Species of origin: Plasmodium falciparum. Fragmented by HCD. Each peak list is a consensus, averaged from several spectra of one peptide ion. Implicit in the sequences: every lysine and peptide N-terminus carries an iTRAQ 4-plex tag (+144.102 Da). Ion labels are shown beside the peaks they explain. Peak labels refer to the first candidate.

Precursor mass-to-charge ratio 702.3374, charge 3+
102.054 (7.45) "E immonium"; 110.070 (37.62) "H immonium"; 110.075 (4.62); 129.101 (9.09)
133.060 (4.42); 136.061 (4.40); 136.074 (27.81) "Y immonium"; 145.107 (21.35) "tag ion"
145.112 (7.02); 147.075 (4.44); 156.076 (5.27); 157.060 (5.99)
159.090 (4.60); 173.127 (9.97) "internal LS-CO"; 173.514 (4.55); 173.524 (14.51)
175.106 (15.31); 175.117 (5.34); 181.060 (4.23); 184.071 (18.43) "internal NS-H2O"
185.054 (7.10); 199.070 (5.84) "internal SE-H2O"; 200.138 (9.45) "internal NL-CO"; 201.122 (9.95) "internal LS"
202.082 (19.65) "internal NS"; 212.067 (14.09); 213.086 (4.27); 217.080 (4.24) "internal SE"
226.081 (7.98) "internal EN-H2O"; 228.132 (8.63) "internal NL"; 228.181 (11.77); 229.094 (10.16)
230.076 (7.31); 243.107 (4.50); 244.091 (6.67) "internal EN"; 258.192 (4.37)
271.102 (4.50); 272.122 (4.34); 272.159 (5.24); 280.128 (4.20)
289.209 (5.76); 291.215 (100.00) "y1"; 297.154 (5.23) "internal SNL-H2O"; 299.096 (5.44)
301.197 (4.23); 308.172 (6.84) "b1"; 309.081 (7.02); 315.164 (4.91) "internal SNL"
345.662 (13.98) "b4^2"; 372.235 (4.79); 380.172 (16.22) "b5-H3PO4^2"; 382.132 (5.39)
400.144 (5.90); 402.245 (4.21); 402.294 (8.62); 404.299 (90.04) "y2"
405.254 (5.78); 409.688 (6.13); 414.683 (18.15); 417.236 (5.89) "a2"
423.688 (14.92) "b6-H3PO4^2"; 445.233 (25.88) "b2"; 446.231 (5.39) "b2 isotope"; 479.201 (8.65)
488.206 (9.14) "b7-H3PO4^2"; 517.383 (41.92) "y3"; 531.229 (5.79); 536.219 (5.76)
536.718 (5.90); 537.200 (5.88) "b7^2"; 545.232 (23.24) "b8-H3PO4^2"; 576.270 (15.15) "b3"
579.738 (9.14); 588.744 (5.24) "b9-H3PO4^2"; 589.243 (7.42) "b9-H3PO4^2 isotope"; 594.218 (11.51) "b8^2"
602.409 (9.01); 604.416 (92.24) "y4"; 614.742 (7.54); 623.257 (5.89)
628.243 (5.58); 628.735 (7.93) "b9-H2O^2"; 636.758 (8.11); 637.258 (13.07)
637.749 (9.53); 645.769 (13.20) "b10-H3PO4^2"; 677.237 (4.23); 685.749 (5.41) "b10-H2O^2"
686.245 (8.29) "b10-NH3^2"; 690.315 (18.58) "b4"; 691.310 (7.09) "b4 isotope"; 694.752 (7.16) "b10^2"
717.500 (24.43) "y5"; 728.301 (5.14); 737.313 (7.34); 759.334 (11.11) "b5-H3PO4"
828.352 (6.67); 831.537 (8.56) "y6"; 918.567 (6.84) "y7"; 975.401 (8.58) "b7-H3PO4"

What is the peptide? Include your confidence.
{"YHMNS(ph)SENSNLSLLK": "highly likely, 95%", "YHMNSS(ph)ENSNLSLLK": "less likely, 5%"}
The doubt is over which residue is modified.

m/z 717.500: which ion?
For m/z 717.500, the assignment is y5: the last 5 residues (LSLLK), charge 1+.

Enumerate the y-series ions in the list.
y1, y2, y3, y4, y5, y6 and y7.